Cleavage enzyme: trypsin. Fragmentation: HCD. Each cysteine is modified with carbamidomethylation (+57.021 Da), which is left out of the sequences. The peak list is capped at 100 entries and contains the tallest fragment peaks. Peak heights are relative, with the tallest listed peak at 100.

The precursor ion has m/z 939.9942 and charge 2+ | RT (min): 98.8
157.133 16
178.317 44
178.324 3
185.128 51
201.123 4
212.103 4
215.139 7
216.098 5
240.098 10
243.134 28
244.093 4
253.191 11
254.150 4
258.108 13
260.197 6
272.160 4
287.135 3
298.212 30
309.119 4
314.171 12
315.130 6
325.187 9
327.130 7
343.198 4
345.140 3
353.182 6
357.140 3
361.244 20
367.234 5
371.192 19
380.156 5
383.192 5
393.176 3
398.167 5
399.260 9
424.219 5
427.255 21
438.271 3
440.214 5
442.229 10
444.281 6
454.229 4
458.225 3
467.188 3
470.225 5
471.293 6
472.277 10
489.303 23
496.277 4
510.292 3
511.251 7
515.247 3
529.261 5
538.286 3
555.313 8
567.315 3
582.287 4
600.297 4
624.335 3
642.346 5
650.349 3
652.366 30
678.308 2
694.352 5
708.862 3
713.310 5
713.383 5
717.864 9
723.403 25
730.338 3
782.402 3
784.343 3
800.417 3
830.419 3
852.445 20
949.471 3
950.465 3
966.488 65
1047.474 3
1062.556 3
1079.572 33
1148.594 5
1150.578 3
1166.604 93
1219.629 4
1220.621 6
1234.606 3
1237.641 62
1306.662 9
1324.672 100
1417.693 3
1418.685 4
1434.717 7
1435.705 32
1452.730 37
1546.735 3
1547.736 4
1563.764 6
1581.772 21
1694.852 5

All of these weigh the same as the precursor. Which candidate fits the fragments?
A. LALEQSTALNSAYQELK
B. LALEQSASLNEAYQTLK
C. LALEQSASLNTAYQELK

B

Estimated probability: 0.99
Peaks accounted for: 260.197 y2 | 361.244 y3 | 489.303 y4 | 652.366 y5 | 723.403 y6 | 852.445 y7 | 966.488 y8 | 1079.572 y9 | 1166.604 y10 | 1237.641 y11 | 1324.672 y12 | 1452.730 y13 | 1581.772 y14 | 1694.852 y15 | 185.128 b2 | 298.212 b3 | 427.255 b4 | 555.313 b5 | 642.346 b6 | 713.383 b7 | 800.417 b8 | 471.293 y4-H2O | 472.277 y4-NH3 | 949.471 y8-NH3 | 1148.594 y10-H2O | 1219.629 y11-H2O | 1220.621 y11-NH3 | 1306.662 y12-H2O | 1434.717 y13-H2O | 1435.705 y13-NH3 | 717.864 y13-H2O++ | 1563.764 y14-H2O | 538.286 b5-NH3 | 624.335 b6-H2O | 782.402 b8-H2O | 157.133 a2 | 399.260 a4 | 201.123 SL internal | 215.139 TL internal | 216.098 QS internal | 240.098 EQ-H2O internal | 243.134 LE internal | 244.093 NE internal | 254.150 ASL-H2O internal | 258.108 EQ internal | 272.160 ASL internal | 287.135 QSA internal | 314.171 ALE internal | 315.130 NEA internal | 325.187 QTL-H2O internal | 327.130 EQS-H2O internal | 343.198 QTL internal | 345.140 EQS internal | 353.182 LEQ-H2O internal | 371.192 LEQ internal | 393.176 YQT internal | 442.229 ALEQ internal | 458.225 LEQS internal